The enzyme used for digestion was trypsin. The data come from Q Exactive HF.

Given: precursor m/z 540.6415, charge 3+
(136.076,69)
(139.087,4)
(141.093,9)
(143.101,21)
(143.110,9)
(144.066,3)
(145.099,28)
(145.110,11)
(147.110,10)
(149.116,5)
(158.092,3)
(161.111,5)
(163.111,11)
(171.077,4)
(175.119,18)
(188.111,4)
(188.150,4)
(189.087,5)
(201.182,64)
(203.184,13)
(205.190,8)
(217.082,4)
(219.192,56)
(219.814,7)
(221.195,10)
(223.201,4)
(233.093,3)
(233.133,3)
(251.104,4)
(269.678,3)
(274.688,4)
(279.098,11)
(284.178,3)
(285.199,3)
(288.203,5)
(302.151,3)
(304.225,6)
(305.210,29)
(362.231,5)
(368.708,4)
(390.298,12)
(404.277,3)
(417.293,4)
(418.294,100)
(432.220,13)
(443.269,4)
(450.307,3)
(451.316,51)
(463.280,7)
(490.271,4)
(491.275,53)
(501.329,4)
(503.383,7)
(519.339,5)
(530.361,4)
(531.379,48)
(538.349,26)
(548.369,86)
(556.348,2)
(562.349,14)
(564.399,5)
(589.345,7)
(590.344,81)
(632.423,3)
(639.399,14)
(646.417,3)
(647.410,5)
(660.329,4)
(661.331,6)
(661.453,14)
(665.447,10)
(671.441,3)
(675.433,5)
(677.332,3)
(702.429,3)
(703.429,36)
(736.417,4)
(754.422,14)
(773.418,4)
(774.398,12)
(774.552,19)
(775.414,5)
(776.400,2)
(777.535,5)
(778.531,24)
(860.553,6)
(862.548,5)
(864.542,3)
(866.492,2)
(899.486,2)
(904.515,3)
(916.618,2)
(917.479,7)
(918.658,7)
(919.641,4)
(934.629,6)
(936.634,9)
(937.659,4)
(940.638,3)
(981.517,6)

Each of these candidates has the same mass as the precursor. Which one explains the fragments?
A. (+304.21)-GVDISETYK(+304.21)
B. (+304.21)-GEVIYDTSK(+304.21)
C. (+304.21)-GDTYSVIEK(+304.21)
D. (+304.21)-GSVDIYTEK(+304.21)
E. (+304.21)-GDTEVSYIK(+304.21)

Pick B, (+304.21)-GEVIYDTSK(+304.21).

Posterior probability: 0.99
Peak identities: b3 = 590.34, imm(Y) = 136.08, b2 = 491.28, y1 = 451.32, b4 = 703.43, tag ion = 305.21, y2 = 538.35, y3 = 639.40, y4 = 754.42, a3 = 562.35, y5 = 917.48, a2 = 463.28, b6 = 981.52, b1 = 362.23, a4 = 675.43, y4-H2O = 736.42, y4-H2O++ = 368.71, y2++ = 269.68, b5 = 866.49